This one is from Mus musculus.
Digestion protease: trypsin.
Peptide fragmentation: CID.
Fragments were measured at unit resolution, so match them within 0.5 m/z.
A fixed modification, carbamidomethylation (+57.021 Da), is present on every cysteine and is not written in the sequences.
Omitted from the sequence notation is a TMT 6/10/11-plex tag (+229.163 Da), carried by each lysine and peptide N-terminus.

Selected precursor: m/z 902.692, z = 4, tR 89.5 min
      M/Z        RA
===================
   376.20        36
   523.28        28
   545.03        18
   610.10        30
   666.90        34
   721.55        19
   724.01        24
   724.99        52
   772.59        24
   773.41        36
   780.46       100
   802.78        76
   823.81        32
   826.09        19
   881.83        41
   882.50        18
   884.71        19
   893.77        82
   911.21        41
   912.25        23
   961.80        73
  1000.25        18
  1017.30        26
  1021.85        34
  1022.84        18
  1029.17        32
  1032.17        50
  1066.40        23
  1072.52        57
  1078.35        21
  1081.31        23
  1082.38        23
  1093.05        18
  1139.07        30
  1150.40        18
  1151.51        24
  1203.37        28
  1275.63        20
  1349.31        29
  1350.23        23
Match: KADMANEDLLSDGTNENESGFWDSFK
Estimated confidence: confident
Could also be: nothing close
PTMs: only the fixed ones
Theoretical neutral mass: 3606.7393 Da
Matched intensity: 50%
Bonds covered: 15 of 25
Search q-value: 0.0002
Source protein: UDP-glucose:glycoprotein glucosyltransferase 1 (Uggt1, Q6P5E4)
Ions assigned: b10(2+) (780.46) | b6-17 or y17-18(2+) (1072.52) | y4 (724.99) | y5 (911.21) | b12(2+) (881.83) | b3 (773.41) | y1 (376.20) | b11(2+) (823.81) | b17(2+) (1139.07) | y3 (610.10) | b21(2+) (1349.31) | b18(2+) (1203.37) | y2 (523.28) | b15(2+) (1017.30) | b9(2+) (724.01) | y17(2+) (1081.31) | y5 13C (912.25) | b20(2+) (1275.63) | b6(2+) (545.03)